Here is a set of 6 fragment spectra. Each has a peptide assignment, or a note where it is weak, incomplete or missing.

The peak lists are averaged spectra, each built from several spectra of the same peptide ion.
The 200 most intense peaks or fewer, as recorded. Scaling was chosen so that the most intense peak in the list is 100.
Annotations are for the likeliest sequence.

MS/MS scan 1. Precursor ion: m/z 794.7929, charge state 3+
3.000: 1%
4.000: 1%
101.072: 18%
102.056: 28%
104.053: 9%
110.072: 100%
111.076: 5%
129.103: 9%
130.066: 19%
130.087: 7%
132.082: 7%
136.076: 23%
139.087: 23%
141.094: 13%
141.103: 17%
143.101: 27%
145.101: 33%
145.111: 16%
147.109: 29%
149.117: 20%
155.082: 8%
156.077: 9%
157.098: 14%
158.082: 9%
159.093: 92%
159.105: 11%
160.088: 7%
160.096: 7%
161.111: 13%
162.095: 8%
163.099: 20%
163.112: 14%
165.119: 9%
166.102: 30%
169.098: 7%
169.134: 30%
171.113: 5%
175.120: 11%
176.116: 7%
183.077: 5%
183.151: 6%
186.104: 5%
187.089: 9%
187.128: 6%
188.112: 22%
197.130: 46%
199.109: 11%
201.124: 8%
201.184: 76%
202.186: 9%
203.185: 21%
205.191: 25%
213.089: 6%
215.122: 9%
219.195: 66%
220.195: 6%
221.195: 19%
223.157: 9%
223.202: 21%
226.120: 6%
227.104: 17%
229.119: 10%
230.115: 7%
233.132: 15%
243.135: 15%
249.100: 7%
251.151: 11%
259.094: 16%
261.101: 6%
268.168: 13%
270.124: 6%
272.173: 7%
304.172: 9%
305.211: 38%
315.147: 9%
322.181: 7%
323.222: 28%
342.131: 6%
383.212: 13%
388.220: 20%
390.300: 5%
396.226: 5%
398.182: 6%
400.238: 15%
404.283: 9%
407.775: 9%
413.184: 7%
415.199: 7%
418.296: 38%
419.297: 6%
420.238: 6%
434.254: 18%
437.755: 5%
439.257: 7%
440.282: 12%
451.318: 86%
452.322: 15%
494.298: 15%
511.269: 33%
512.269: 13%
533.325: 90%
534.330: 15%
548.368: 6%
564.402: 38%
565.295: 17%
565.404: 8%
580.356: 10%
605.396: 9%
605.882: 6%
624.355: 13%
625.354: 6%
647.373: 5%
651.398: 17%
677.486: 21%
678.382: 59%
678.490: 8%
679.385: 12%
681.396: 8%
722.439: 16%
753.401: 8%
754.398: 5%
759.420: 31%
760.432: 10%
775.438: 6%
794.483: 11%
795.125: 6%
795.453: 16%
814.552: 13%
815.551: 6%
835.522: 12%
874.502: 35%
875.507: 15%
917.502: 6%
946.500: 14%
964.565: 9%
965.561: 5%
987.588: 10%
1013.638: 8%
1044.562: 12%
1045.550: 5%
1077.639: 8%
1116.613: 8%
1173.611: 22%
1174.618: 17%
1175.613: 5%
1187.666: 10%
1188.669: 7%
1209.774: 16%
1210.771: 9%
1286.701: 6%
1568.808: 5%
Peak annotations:
451.32 → y1
564.40 → y2
677.49 → y3
814.55 → y4
407.78 → y4²⁺
1013.64 → y6
1209.77 → y8
418.30 → b1
533.33 → b2
759.42 → b4
1044.56 → b6
1173.61 → b7
1568.81 → b11
390.30 → a1
268.17 → int. PVA
342.13 → int. DPE
396.23 → int. PVAQ
413.18 → int. PEW
415.20 → int. EWV
101.07 → imm Q
102.06 → imm E
110.07 → imm H
159.09 → imm W
305.21 → intact tag
111.08 → imm H+i
160.10 → imm W+i
419.30 → b1+i
452.32 → y1+i
534.33 → b2+i
565.40 → y2+i
678.49 → y3+i
760.43 → b4+i
815.55 → y4+i
1045.55 → b6+i
1174.62 → b7+i
1175.61 → b7+2i
1210.77 → y8+i
Possible identities:
1. (+304.21)-IDPEWVEPVAQHLIK(+304.21) - confident, 99%

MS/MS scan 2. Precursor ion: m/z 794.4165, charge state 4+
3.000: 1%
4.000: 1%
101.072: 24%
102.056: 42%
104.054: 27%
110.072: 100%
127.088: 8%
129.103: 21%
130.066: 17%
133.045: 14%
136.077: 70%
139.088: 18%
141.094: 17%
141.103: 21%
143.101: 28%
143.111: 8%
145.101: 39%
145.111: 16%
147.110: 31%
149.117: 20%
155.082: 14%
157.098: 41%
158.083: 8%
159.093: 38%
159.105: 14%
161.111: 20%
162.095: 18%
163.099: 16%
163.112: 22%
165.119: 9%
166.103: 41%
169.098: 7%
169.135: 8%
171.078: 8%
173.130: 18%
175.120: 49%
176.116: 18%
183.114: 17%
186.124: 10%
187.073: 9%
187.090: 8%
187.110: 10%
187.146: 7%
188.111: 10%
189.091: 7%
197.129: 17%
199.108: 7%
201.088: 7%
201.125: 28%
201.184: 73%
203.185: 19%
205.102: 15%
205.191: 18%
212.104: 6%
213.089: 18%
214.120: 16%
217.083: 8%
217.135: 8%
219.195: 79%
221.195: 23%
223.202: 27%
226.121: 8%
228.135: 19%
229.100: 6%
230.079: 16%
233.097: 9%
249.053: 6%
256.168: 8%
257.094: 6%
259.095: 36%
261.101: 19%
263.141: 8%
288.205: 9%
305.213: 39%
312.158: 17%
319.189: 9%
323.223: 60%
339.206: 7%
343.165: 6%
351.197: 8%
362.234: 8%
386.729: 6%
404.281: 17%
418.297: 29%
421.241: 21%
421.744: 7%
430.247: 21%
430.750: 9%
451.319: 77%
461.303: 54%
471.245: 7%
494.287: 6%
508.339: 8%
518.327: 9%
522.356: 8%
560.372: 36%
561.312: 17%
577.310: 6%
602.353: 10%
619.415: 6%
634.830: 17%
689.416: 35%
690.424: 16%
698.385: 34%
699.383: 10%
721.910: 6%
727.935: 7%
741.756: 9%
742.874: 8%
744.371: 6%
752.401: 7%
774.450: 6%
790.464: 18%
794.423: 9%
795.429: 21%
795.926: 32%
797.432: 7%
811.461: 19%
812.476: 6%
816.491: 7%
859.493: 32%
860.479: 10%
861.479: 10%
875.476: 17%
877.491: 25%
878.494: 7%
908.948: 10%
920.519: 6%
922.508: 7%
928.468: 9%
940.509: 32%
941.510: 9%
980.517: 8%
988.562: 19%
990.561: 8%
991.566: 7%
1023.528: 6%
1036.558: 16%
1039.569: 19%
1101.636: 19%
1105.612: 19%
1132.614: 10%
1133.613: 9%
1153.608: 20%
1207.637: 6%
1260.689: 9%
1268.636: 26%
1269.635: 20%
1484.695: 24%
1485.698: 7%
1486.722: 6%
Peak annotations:
175.12 → y1
288.21 → y2
561.31 → y4
698.39 → y5
811.46 → y6
940.51 → y7
1039.57 → y8
1153.61 → y9
577.31 → y9²⁺
1268.64 → y10
634.83 → y10²⁺
1484.70 → y12
742.87 → y12²⁺
362.23 → b1
461.30 → b2
560.37 → b3
689.42 → b4
790.46 → b5
877.49 → b6
990.56 → b7
1260.69 → b10
922.51 → y7-H2O
859.49 → b6-H2O
794.42 → precursor⁴⁺
256.17 → int. VGV
343.17 → int. NVE
102.06 → imm E
104.05 → imm M
110.07 → imm H
133.05 → imm C(cam)
305.21 → intact tag
690.42 → b4+i
699.38 → y5+i
812.48 → y6+i
878.49 → b6+i
941.51 → y7+i
991.57 → b7+i
1269.64 → y10+i
1485.70 → y12+i
1486.72 → y12+2i
Possible identities:
1. (+304.21)-GVVETSLNVGVVTMTDN(+0.98)NVEIHC(+57.02)LIR - likely, 80%
2. (+304.21)-GVVETSLNVGVVTMTDNN(+0.98)VEIHC(+57.02)LIR - unlikely, 15%
Positional isomers that this scan does not fully resolve.

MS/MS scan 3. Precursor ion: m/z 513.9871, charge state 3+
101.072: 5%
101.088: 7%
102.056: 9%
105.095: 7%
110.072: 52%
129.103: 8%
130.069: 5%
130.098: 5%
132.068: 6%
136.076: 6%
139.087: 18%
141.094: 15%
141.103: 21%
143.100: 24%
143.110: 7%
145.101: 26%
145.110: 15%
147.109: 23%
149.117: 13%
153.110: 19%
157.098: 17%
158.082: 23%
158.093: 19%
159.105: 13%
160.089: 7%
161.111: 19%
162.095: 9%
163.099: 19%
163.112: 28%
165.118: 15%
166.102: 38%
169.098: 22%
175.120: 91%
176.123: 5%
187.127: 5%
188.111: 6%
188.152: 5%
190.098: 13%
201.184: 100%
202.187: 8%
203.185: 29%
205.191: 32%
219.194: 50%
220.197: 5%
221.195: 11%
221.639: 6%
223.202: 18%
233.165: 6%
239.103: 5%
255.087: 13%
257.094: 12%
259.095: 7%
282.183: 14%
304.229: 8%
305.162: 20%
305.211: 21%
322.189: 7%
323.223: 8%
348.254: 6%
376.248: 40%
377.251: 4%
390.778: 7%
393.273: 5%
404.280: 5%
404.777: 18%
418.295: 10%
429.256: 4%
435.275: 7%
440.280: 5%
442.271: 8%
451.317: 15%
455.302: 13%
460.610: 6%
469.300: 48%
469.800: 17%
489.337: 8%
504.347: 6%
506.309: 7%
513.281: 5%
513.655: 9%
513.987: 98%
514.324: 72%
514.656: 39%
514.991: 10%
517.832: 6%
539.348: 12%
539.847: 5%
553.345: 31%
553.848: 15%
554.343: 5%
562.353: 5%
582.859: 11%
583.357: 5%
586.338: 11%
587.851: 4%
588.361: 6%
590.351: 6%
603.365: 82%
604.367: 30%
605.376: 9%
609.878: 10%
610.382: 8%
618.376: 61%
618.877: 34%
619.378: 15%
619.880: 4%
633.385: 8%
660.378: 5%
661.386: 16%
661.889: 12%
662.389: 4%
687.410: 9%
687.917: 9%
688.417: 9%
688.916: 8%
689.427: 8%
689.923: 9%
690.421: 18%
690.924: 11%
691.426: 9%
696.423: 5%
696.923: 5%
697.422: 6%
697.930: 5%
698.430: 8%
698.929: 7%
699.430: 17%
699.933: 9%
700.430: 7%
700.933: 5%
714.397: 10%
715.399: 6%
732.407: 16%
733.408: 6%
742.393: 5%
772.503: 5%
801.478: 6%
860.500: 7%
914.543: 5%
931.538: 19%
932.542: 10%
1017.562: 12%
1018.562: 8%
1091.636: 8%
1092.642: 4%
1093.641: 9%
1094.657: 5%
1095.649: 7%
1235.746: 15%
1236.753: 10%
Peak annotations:
175.12 → y1
322.19 → y2
435.28 → y3
506.31 → y4
603.37 → y5
732.41 → y6
582.86 → y7²⁺
376.25 → b1
404.78 → b2²⁺
469.30 → b3²⁺
517.83 → b4²⁺
553.35 → b5²⁺
609.88 → b6²⁺
158.09 → y1-NH3
305.16 → y2-NH3
586.34 → y5-NH3
714.40 → y6-H2O
348.25 → a1
513.99 → precursor³⁺
282.18 → int. PAL
429.26 → int. PALF
102.06 → imm E
305.21 → intact tag
176.12 → y1+i
377.25 → b1+i
469.80 → b3²⁺+i
514.32 → precursor³⁺+i
514.66 → precursor³⁺+2i
514.99 → precursor³⁺+3i
553.85 → b5²⁺+i
554.34 → b5²⁺+2i
583.36 → y7²⁺+i
604.37 → y5+i
605.38 → y5+2i
610.38 → b6²⁺+i
715.40 → y6-H2O+i
733.41 → y6+i
Possible identities:
1. (+304.21)-AK(+304.21)EPALFR - confident, 99%

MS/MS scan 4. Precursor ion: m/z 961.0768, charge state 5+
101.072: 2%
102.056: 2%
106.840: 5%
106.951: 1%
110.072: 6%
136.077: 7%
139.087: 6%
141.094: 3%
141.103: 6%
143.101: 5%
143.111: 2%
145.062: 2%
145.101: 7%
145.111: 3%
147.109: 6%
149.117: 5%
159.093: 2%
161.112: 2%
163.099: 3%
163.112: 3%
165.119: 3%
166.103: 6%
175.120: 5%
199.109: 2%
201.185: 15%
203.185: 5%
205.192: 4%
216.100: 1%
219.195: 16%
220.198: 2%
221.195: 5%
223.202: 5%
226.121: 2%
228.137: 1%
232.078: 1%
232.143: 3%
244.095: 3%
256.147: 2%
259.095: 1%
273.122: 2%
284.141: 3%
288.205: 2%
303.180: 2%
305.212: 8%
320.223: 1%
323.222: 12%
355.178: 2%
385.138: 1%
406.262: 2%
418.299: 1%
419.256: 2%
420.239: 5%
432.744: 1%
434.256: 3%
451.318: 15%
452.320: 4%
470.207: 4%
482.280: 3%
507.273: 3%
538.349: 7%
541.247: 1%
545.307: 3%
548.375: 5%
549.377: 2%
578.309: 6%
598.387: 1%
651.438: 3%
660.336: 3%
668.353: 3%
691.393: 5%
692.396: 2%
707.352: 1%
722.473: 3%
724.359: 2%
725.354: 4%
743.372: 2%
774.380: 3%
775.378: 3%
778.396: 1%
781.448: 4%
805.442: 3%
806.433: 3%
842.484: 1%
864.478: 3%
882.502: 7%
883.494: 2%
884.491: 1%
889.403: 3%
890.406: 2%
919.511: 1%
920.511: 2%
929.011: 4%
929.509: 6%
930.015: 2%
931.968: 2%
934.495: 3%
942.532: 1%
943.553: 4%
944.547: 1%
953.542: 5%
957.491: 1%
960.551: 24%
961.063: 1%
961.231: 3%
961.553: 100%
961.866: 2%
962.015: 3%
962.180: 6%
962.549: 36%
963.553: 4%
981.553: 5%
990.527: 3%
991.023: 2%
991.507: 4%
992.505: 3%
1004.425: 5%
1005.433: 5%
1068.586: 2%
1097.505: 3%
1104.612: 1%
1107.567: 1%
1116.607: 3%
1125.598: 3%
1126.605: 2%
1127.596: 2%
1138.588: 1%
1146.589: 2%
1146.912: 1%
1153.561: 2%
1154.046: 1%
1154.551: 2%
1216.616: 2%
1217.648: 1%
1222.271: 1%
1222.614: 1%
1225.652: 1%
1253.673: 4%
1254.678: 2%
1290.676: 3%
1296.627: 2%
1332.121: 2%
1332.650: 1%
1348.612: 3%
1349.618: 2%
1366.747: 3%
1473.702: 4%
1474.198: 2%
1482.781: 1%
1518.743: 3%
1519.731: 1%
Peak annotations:
175.12 → y1
303.18 → y2
545.31 → y4
660.34 → y5
774.38 → y6
889.40 → y7
1004.43 → y8
1348.61 → y12
1153.56 → y21²⁺
420.24 → b1
507.27 → b2
578.31 → b3
691.39 → b4
805.44 → b5
934.50 → b6
991.51 → b7
1138.59 → b8
929.01 → b12²⁺
920.51 → b12-NH3²⁺
957.49 → precursor-H2O⁵⁺
101.07 → imm Q
102.06 → imm E
159.09 → imm W
305.21 → intact tag
692.40 → b4+i
775.38 → y6+i
806.43 → b5+i
890.41 → y7+i
929.51 → b12²⁺+i
930.02 → b12²⁺+2i
992.51 → b7+i
1005.43 → y8+i
1154.05 → y21²⁺+i
1154.55 → y21²⁺+2i
1349.62 → y12+i
Possible identities:
1. (+304.21)-DSAINEGFNTAK(+304.21)PWADAVISNRPFAGN(+0.98)TGSVDDNDEIQR - possible, 45%
2. (+304.21)-DSAINEGFNTAK(+304.21)PWADAVISN(+0.98)RPFAGNTGSVDDNDEIQR - unlikely, 30%
3. (+304.21)-DSAINEGFN(+0.98)TAK(+304.21)PWADAVISNRPFAGNTGSVDDNDEIQR - unlikely, 20%
Positional isomers that this scan does not fully resolve.

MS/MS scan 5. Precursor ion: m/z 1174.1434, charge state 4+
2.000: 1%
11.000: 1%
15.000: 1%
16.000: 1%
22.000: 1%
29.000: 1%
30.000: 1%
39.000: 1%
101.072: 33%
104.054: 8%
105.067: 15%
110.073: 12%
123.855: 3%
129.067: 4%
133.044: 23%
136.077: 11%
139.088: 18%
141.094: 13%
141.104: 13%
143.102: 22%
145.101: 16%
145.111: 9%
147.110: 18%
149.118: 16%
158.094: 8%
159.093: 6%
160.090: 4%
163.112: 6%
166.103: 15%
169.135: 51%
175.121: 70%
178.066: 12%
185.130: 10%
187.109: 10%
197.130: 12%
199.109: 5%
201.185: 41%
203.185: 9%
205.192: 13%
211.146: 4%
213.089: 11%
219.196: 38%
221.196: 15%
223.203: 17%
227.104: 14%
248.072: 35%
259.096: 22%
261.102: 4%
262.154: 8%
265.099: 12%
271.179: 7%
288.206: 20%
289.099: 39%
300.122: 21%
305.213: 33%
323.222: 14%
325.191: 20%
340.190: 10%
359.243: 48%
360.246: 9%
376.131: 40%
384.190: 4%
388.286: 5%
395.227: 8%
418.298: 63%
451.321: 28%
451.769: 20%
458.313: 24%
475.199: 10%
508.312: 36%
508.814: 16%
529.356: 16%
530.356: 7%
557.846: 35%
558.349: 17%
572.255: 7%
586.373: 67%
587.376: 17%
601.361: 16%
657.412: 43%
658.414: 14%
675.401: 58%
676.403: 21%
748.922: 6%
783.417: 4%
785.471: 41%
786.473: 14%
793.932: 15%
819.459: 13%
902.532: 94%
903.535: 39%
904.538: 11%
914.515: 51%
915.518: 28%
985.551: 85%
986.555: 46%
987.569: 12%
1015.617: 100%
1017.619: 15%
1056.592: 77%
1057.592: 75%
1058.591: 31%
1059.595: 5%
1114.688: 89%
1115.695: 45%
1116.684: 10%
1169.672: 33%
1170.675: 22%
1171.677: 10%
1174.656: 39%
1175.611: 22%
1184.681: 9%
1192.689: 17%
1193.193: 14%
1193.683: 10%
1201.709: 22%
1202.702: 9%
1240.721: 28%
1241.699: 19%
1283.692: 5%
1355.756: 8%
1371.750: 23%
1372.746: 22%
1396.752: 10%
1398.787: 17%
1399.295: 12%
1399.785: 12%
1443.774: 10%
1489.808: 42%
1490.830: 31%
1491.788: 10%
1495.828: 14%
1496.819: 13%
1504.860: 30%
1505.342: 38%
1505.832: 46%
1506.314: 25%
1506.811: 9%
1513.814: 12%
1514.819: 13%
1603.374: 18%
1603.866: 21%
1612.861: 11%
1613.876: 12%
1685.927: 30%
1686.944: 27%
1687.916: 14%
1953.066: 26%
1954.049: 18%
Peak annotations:
175.12 → y1
288.21 → y2
359.24 → y3
458.31 → y4
529.36 → y5
586.37 → y6
657.41 → y7
785.47 → y8
914.52 → y9
985.55 → y10
1056.59 → y11
1169.67 → y12
1240.72 → y13
1371.75 → y14
1513.81 → y16
1192.69 → y21²⁺
1398.79 → y25²⁺
1504.86 → y27²⁺
1953.07 → y35²⁺
418.30 → b1
675.40 → b4
902.53 → b7
1015.62 → b8
1114.69 → b9
1201.71 → b10
1489.81 → b12
1685.93 → b14
158.09 → y1-NH3
271.18 → y2-NH3
1495.83 → y16-H2O
1241.70 → y22-NH3²⁺
1184.68 → b10-NH3
129.07 → int. AG
169.14 → int. PV-CO
185.13 → int. AL
187.11 → int. VS
197.13 → int. PV
199.11 → int. PE-CO
211.15 → int. PL
213.09 → int. PD
227.10 → int. PE
248.07 → int. SC(+57.02)
261.10 → int. C(+57.02)Q-CO
289.10 → int. C(+57.02)Q
300.12 → int. PDS
325.19 → int. QPV
340.19 → int. PEI
376.13 → int. SC(+57.02)Q
475.20 → int. VSC(+57.02)Q
101.07 → imm Q
104.05 → imm M
133.04 → imm C(cam)
305.21 → intact tag
360.25 → y3+i
530.36 → y5+i
587.38 → y6+i
658.41 → y7+i
676.40 → b4+i
786.47 → y8+i
903.54 → b7+i
904.54 → b7+2i
915.52 → y9+i
986.56 → y10+i
987.57 → y10+2i
1057.59 → y11+i
1058.59 → y11+2i
1059.60 → y11+3i
1115.70 → b9+i
1116.68 → b9+2i
1170.68 → y12+i
1171.68 → y12+2i
1193.19 → y21²⁺+i
1193.68 → y21²⁺+2i
1202.70 → b10+i
1372.75 → y14+i
1399.30 → y25²⁺+i
1399.79 → y25²⁺+2i
1490.83 → b12+i
1496.82 → y16-H2O+i
1505.34 → y27²⁺+i
1505.83 → y27²⁺+2i
1506.31 → y27²⁺+3i
1514.82 → y16+i
1686.94 → b14+i
Possible identities:
1. (+304.21)-IAAN(+0.98)GGLIVSC(+57.02)QPVPDSPLDK(+304.21)PEIVAAMALAAEQAGAVAIR - confident, 99%

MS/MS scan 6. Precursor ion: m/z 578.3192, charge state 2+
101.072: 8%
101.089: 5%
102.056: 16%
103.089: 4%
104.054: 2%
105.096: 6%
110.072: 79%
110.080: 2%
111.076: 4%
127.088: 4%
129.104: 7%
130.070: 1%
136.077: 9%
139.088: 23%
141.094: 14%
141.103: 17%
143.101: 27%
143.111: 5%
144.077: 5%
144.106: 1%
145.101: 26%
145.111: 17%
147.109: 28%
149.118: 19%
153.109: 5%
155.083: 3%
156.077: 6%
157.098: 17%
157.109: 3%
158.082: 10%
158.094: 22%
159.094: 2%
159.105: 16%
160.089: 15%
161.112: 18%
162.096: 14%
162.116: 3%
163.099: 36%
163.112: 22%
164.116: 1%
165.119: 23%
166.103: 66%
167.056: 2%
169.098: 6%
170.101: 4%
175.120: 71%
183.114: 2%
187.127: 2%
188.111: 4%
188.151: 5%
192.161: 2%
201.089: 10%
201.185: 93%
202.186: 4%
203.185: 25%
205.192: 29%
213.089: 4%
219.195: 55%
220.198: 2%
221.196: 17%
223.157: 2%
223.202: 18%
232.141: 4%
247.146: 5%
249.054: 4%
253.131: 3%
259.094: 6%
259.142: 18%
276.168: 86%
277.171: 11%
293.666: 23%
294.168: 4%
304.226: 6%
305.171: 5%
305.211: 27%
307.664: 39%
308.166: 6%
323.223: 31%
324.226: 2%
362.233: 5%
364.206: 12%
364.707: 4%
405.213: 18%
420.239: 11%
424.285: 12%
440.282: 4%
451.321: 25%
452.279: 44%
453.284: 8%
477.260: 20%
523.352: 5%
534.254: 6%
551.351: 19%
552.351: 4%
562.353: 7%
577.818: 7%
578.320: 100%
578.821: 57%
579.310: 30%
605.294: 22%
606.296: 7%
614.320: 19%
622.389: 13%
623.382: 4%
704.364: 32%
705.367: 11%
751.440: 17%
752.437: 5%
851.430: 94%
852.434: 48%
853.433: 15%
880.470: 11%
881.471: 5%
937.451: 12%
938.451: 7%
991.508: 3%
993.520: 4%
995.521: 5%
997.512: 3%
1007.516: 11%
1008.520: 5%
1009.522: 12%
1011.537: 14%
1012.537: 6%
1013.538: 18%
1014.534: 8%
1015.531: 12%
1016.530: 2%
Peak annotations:
175.12 → y1
276.17 → y2
405.21 → y3
534.25 → y4
605.29 → y5
704.36 → y6
452.28 → b1
551.35 → b2
622.39 → b3
751.44 → b4
880.47 → b5
157.11 → y1-H2O
158.09 → y1-NH3
259.14 → y2-NH3
424.29 → a1
523.35 → a2
578.32 → precursor²⁺
102.06 → imm E
305.21 → intact tag
159.09 → y1-NH3+i
277.17 → y2+i
453.28 → b1+i
552.35 → b2+i
578.82 → precursor²⁺+i
606.30 → y5+i
623.38 → b3+i
705.37 → y6+i
752.44 → b4+i
881.47 → b5+i
Possible identities:
1. (+304.21)-FVAEETR - confident, 99%

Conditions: Organism of origin: Escherichia coli. Ions fragmented via HCD.